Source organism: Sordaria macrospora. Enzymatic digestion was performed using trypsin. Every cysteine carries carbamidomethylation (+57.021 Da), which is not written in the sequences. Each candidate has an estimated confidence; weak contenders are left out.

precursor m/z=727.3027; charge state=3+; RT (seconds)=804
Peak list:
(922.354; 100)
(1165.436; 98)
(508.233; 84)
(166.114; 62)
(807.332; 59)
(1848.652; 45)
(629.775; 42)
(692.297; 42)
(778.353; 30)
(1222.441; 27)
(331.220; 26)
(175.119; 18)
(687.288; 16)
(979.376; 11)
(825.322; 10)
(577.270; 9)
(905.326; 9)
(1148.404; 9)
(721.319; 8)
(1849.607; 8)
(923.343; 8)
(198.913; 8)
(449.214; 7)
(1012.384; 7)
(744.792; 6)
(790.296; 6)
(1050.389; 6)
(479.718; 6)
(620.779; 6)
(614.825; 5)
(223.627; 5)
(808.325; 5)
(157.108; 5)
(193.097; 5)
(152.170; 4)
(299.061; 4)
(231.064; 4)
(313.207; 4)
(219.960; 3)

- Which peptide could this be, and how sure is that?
  RYEQDDN(+0.98)GADGYGYEDRR, probability 99%

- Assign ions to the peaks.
  157.11 is y1-H2O+ | 166.11 is y2++ | 175.12 is y1+ | 223.63 is y3++ | 313.21 is y2-H2O+ | 331.22 is y2+ | 449.21 is b3+ | 479.72 is y7++ | 508.23 is y8++ | 577.27 is b4+ | 620.78 is y11-H2O++ | 629.78 is y11++ | 687.29 is y12++ | 692.30 is b5+ | 721.32 is y5-NH3+ | 744.79 is y13++ | 778.35 is y6-NH3+ | 790.30 is b6-NH3+ | 807.33 is b6+ | 905.33 is b7-NH3+ | 922.35 is b7+ | 979.38 is b8+ | 1012.38 is y17++ | 1148.40 is b10-NH3+ | 1165.44 is b10+

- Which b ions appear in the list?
  b3, b4, b5, b6, b7, b8 and b10.

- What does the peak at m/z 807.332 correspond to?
  m/z 807.332 is due to b6+, that is, the first 6 residues (RYEQDD), charge 1+.

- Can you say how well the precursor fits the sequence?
  Theory gives m/z 727.3019; the error is then +1.1 ppm.